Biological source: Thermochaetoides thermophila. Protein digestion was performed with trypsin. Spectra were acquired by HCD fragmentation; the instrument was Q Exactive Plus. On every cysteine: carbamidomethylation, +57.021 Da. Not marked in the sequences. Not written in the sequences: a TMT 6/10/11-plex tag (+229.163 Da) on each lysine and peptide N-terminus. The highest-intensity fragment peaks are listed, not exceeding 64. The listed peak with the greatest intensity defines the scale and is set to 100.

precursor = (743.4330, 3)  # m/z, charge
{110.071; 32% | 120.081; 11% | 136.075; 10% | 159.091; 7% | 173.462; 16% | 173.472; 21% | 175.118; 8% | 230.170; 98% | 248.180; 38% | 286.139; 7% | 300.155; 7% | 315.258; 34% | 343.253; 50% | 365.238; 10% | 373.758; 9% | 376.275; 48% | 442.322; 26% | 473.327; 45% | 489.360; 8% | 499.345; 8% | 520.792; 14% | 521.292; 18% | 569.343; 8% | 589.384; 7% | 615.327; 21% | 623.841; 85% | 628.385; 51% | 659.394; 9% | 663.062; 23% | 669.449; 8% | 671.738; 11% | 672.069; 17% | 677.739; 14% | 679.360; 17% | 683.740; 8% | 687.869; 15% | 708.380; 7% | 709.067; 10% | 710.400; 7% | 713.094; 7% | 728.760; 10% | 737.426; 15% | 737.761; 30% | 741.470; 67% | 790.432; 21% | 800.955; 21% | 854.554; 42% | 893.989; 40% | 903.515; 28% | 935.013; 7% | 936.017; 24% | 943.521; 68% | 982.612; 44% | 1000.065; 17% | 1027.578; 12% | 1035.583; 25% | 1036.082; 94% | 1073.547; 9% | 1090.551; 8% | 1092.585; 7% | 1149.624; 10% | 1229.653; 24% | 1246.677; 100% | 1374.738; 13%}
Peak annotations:
| m/z | ion |
|---|---|
| 376.275 | y1 |
| 373.758 | y4^2 |
| 1035.583 | y6 |
| 1149.624 | y8 |
| 1246.677 | y9 |
| 623.841 | y9^2 |
| 1374.738 | y10 |
| 687.869 | y10^2 |
| 800.955 | y12^2 |
| 893.989 | y14^2 |
| 943.521 | y15^2 |
| 343.253 | b1 |
| 442.322 | b2 |
| 499.345 | b3 |
| 628.385 | b4 |
| 741.470 | b5 |
| 854.554 | b6 |
| 982.612 | b7 |
| 1229.653 | y9-17 |
| 615.327 | y9-17^2 |
| 679.360 | y10-17^2 |
| 935.013 | y15-17^2 |
| 315.258 | a1 |
| 737.426 | parent-18^3 |
| 737.761 | parent-17^3 |
| 286.139 | internal-VGE |
| 300.155 | internal-GEL |
| 230.170 | whole tag |
Peptide call: IVGELLQPGGCETLRK, 99%
Chemical formula: C92[13C]8H172N24[15N]2O28S
Monoisotopic mass: 2227.2764 Da
Precursor error: +0.3 ppm
Backbone bonds with an ion: 11 of 15
From protein: Squalene monooxygenase (CTHT_0032780, G0S5A1)
Location: 62-77
Residues the ladder does not order: C11-E12, T13-R15